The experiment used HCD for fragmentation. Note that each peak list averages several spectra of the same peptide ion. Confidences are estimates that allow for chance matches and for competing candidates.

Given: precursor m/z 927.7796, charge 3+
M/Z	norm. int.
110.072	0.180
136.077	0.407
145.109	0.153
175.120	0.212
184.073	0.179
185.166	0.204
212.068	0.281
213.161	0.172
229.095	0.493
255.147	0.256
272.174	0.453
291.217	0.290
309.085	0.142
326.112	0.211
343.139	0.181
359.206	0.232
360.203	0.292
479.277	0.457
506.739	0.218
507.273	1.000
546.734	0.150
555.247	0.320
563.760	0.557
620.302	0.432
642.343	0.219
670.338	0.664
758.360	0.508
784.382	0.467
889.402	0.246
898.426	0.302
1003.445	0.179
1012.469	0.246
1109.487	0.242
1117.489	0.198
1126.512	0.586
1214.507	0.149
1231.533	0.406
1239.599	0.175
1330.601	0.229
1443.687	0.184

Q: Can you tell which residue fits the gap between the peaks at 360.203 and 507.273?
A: Delta = 147.070; match: phenylalanine (F) (residue mass 147.068).

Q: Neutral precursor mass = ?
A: 2780.317 Da, which is the difference m/z − 1.00728 multiplied by 3.

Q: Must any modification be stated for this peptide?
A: Yes, this peptide has an iTRAQ 4-plex tag on the N-terminus.

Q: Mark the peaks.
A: 136.077 (imm. Y), 145.109 (whole tag), 175.120 (y1), 185.166 (internal IV-CO), 213.161 (internal IV), 229.095 (internal NN), 255.147 (y2-NH3), 272.174 (y2), 343.139 (internal NNN), 359.206 (y3), 360.203 (b2), 479.277 (a3), 507.273 (b3), 642.343 (a4), 670.338 (b4), 758.360 (y7), 784.382 (b5), 889.402 (y8), 898.426 (b6), 1003.445 (y9), 1012.469 (b7), 1109.487 (b8-NH3), 1117.489 (y10), 1126.512 (b8), 1214.507 (y11-NH3), 1231.533 (y11), 1239.599 (b9), 1330.601 (y12), 1443.687 (y13)

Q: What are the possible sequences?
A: (+144.10)-TNFYNNNNIVIVNNNMGNNNSPR (confidence 0.99)

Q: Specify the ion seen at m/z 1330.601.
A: Assignment for m/z 1330.601: y12, i.e. the last 12 residues (VNNNMGNNNSPR), charge 1+.

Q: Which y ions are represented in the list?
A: y1, y2, y3, y7, y8, y9, y10, y11, y12 and y13.

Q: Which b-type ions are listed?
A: b2, b3, b4, b5, b6, b7, b8 and b9.